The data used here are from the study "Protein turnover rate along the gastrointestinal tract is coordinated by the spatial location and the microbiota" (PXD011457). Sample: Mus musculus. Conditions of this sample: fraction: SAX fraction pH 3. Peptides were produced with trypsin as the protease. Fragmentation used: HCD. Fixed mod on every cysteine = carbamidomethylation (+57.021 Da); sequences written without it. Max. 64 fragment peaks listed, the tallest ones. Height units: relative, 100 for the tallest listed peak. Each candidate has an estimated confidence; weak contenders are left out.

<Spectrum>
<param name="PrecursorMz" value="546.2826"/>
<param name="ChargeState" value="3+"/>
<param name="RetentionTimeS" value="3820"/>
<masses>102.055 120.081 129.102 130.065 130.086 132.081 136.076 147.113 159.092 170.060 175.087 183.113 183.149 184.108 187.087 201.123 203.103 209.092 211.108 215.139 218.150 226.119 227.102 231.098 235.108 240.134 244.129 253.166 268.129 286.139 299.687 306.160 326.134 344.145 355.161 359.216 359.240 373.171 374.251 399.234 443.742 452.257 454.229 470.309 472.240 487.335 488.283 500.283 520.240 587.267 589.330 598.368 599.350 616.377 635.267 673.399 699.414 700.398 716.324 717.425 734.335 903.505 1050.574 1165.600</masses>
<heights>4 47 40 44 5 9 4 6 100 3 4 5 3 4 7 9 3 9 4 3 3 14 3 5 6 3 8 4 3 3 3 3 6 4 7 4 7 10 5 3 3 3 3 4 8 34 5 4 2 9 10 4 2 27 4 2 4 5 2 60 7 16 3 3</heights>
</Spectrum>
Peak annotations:
147.113  y1
218.150  y2
374.251  y3
487.335  y4
616.377  y5
717.425  y6
359.216  y6^2
903.505  y7
452.257  y7^2
1050.574  y8
1165.600  y9
244.129  b2
373.171  b3
187.087  b3^2
472.240  b4
587.267  b5
734.335  b6
129.102  y1-18
130.086  y1-17
201.123  y2-17
470.309  y4-17
598.368  y5-18
599.350  y5-17
299.687  y5-18^2
699.414  y6-18
700.398  y6-17
443.742  y7-17^2
226.119  b2-18
227.102  b2-17
355.161  b3-18
454.229  b4-18
716.324  b6-18
203.103  int TE-28
231.098  int TE
326.134  int EVD-18
344.145  int EVD
399.234  int ELR
500.283  int TELR
102.055  E immonium
120.081  F immonium
159.092  W immonium
Candidate: DKEVDFWTELRAK
Certainty: secure
Share of listed intensity explained: 77%
Observed mass: 1635.826 Da